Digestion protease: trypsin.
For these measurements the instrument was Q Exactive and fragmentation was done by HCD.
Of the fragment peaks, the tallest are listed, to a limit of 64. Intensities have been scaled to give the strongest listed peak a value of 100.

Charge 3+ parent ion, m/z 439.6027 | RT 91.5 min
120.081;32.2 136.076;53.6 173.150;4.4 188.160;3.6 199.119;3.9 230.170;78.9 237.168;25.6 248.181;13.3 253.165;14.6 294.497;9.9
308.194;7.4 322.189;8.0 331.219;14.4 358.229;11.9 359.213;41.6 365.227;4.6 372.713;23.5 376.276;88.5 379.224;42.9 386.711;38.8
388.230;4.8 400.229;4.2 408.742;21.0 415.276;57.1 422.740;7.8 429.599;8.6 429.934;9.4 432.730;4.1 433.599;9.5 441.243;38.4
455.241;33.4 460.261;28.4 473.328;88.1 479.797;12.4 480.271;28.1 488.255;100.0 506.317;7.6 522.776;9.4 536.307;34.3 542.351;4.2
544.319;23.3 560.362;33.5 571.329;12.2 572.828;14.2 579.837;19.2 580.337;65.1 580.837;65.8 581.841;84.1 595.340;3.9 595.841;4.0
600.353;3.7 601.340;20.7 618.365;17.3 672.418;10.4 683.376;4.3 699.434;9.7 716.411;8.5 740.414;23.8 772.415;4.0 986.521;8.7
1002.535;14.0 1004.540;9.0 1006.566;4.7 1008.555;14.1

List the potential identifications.
[TMT6plex]-EELRSPK[TMT6plex]
Est. probability: 0.99
Other candidates: none

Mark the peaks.
230.170 = tag ion, 237.168 = y2^2, 331.219 = a1, 359.213 = b1, 376.276 = y1, 379.224 = b4^2, 415.276 = y5^2, 422.740 = b5^2, 433.599 = precursor-H2O^3, 460.261 = a2, 473.328 = y2, 479.797 = y6^2, 488.255 = b2, 542.351 = y3-H2O, 560.362 = y3, 601.340 = b3, 699.434 = y4-NH3, 740.414 = b4-NH3

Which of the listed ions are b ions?
b1, b2, b3, b4 and b5.

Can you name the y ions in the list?
y1, y2, y3, y5 and y6.

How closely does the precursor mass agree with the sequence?
Using the theoretical m/z of 439.6028, one obtains an error of -0.2 ppm.